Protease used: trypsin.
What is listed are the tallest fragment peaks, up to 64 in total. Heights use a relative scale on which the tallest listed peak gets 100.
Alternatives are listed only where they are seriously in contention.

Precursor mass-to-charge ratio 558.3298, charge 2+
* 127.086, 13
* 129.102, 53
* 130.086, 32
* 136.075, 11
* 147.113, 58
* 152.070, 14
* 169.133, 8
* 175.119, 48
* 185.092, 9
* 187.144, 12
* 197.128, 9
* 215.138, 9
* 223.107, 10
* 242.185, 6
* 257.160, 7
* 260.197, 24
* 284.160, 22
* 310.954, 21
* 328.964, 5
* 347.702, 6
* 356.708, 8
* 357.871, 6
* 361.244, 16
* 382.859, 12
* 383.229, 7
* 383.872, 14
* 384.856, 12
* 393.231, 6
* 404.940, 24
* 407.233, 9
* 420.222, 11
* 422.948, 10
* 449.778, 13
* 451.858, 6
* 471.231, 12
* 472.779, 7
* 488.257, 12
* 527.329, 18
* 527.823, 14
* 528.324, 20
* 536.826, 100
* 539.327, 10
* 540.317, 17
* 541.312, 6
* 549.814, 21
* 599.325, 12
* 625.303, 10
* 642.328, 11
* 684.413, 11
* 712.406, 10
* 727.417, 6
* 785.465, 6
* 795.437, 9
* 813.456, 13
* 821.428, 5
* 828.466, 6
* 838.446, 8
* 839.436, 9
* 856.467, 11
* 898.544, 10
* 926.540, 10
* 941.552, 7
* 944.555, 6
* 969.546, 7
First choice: RGQEK(carb)ITLK (0.90)
Modifications: carbamylation on K5; Molecular formula: C47H86N16O15; Mass error: -0.7 ppm; Intensity explained: 32%; Protein match: 60S ribosomal protein L3 (PTSG_12049, F2U659); Protein positions: 359-367; Order taken from the database: R1-E4
Annotated peaks:
- 147.11: y1
- 260.20: y2
- 361.24: y3
- 471.23: b4
- 642.33: b5
- 856.47: b7
- 969.55: b8
- 129.10: y1-H2O
- 130.09: y1-NH3
- 242.19: y2-H2O
- 625.30: b5-NH3
- 838.45: b7-H2O
- 839.44: b7-NH3
- 420.22: b7-NH3++
- 828.47: a7
- 941.55: a8
- 549.81: precursor-NH3++